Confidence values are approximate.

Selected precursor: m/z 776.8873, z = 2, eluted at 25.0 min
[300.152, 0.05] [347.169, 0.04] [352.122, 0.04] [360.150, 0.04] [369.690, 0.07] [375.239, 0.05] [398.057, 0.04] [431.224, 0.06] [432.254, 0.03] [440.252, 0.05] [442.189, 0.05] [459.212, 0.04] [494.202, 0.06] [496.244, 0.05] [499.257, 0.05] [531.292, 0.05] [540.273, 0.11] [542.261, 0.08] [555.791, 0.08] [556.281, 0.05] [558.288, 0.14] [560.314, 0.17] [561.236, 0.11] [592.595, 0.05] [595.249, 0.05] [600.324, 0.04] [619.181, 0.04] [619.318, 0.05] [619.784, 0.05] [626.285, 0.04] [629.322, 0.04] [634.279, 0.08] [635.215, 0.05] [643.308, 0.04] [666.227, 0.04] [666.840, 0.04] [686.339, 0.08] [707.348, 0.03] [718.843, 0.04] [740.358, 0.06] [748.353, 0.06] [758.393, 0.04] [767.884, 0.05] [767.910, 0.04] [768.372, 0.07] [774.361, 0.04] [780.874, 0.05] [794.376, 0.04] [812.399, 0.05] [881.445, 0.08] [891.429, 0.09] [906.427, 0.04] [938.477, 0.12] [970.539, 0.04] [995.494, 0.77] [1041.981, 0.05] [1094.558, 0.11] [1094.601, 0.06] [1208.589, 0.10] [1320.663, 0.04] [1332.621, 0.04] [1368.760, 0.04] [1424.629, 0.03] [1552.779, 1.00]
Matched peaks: y_5 560.314 | y_8 881.445 | y_9 938.477 | y_10 995.494 | y_11 1094.558 | y_12 1208.589 | b_5 459.212 | b_6 558.288 | y_15-17(2+) 718.843 | b_5-17 442.189 | b_6-18 540.273 | b_10-18 812.399 | b_14-17 1332.621 | a_5 431.224 | precursor-18(2+) 767.884 | precursor-17(2+) 768.372 | int(SGTN) 360.150
Top hit: VSGTNVGGGTYWGLGK, good, 90%
Monoisotopic mass: 1551.7682 Da | Error: -5.2 ppm | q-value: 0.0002 | Protein: Pantothenate kinase 2 (LOC104240812, A0A1U7XWK8)

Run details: The sample derives from Nicotiana benthamiana. Experimental condition: material: leaf; treatment: TurboID-EYFP-p14 (bait); extract: streptavidin enrichment of biotinylated proteins; dose: 200 µM biotin; time: 40 h post-infiltration plus 6 h biotin; method: timsTOF Pro 2, DDA. For digestion, trypsin was used.